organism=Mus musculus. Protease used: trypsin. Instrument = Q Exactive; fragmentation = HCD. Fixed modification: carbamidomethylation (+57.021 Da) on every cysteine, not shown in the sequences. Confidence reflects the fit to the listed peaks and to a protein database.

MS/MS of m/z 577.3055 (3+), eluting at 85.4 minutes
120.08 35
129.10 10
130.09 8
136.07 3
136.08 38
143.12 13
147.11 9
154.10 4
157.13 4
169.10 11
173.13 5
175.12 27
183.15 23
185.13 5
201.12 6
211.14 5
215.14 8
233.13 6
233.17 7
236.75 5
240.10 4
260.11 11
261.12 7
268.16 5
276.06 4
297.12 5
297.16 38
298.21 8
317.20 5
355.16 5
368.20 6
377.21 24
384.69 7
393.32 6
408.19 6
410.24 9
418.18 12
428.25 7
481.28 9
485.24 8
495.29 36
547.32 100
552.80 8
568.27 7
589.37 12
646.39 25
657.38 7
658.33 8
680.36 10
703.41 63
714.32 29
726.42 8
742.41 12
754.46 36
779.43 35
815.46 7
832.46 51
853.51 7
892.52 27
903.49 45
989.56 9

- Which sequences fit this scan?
  ASMQPAQIAEGVGITTR 99%

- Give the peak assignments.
  175.12 [y1]; 377.21 [y3]; 547.32 [y5]; 646.39 [y6]; 703.41 [y7]; 832.46 [y8]; 903.49 [y9]; 418.18 [b4]; 714.32 [b7]; 297.16 [internal-QPA]; 410.24 [internal-PAQI]; 481.28 [internal-PAQIA]

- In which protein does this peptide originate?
  Nuclear mitotic apparatus protein 1 (Numa1, E9Q7G0), residues 1950 to 1966.

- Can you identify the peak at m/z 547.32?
  m/z 547.32 is y5: the last 5 residues (GITTR), charge 1+.